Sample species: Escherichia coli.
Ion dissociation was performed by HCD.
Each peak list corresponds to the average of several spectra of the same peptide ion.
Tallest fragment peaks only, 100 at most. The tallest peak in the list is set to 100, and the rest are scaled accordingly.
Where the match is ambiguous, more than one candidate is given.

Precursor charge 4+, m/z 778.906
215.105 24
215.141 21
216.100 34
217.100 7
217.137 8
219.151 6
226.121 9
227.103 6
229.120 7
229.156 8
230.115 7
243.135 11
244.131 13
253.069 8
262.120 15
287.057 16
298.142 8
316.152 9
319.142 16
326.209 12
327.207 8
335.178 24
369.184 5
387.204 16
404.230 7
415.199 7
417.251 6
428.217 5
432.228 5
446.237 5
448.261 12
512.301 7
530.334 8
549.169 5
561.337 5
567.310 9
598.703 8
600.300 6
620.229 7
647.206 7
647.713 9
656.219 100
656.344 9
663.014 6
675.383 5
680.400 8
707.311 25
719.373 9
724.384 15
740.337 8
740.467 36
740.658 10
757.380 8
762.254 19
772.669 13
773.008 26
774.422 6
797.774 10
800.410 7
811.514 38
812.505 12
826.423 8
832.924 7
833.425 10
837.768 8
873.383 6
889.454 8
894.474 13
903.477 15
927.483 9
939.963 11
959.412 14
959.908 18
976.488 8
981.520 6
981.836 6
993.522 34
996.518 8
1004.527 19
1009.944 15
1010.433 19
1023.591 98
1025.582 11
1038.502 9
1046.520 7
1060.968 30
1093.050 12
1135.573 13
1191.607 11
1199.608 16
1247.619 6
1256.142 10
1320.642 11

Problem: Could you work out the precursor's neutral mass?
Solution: It comes to 3111.595 Da, via (m/z − 1.00728) × 4.

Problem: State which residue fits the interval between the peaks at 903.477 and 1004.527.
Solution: Taking the difference yields 101.050, in agreement with threonine (T), residue mass 101.048.

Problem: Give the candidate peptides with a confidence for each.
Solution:
* AVFNGLINVAQHAIKTDGQMTNNNLLMGK (prob. 0.99)

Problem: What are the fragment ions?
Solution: y3+ = 335.178, a4+ = 404.230, b4-NH3+ = 415.199, b4+ = 432.228, y4+ = 448.261, y5+ = 561.337, y6+ = 675.383, prec-H2O++++ = 774.422, y15++ = 832.924, y15++ isotope = 833.425, y23+++ = 837.768, y16++ = 889.454, y25+++ = 894.474, y8+ = 903.477, y27+++ = 981.520, y18++ = 993.522, y9+ = 1004.527, b20-NH3++ = 1046.520, y20++ = 1093.050, y10+ = 1135.573, y22++ = 1199.608, y23++ = 1256.142, y12+ = 1320.642

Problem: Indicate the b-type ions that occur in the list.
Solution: b4.

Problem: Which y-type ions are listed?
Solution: y3, y4, y5, y6, y8, y9, y10, y12, y15, y16, y18, y20, y22, y23, y25 and y27.

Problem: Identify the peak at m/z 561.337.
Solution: The identity of the m/z 561.337 peak is y5+: the last 5 residues (LLMGK), charge 1+.